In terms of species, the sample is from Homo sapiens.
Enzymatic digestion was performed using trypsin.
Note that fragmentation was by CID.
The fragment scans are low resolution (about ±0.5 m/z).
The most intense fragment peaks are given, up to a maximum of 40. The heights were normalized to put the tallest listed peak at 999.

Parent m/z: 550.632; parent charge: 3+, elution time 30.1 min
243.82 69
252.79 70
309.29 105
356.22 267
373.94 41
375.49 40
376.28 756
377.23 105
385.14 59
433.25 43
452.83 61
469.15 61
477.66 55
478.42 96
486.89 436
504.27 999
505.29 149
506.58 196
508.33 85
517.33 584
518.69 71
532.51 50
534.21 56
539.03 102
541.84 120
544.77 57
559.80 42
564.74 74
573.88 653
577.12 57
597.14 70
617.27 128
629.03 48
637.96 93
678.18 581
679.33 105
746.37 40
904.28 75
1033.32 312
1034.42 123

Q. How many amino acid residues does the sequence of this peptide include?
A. Length: 10 residues.

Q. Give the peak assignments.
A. 376.28 -> y1 +K(tmt); 504.27 -> y2 +Q; 252.79 -> y2^2+; 617.27 -> y3 +L; 309.29 -> y3^2+; 746.37 -> y4 +E; 486.89 -> y6^2+ +PE; 577.12 -> b3 +(tmt)-SEM; 678.18 -> b4 +T; 904.28 -> b6 +PE; 452.83 -> b6^2+; 1033.32 -> b7 +E; 517.33 -> b7^2+; 573.88 -> b8^2+ +L; 637.96 -> b9^2+ +Q; 477.66 -> y6-H2O^2+; 508.33 -> b7-H2O^2+; 564.74 -> b8-H2O^2+; 377.23 -> y1 isotope; 505.29 -> y2 isotope; 679.33 -> b4 isotope; 1034.42 -> b7 isotope

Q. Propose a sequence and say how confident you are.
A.
1. (tmt)-SEMTPEELQK(tmt) (confident, 99%)